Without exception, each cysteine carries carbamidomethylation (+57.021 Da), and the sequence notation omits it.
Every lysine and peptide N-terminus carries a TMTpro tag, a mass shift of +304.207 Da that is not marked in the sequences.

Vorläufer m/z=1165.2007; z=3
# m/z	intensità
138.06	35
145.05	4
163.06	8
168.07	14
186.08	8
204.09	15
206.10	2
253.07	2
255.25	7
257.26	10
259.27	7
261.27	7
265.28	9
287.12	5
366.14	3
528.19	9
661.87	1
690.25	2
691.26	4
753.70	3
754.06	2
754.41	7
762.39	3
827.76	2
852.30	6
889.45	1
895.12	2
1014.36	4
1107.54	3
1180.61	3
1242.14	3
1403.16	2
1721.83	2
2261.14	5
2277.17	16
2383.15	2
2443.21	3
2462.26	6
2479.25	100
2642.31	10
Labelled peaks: nothing assigned
Proposed peptides: no peptide assigned
Neutral mass: 3492.580 Da

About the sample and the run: Organism of origin: Cricetulus griseus. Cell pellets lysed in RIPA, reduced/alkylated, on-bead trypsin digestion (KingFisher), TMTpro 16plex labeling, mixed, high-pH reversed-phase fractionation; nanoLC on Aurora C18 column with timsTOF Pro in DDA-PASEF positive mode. Sample conditions: run type: fraction series; strain: CHO-K1 GS; material: cells; extract: tryptic peptides, high pH reversed-phase fraction; fraction: fraction 1. Digest: trypsin. Spectra from timsTOF Pro.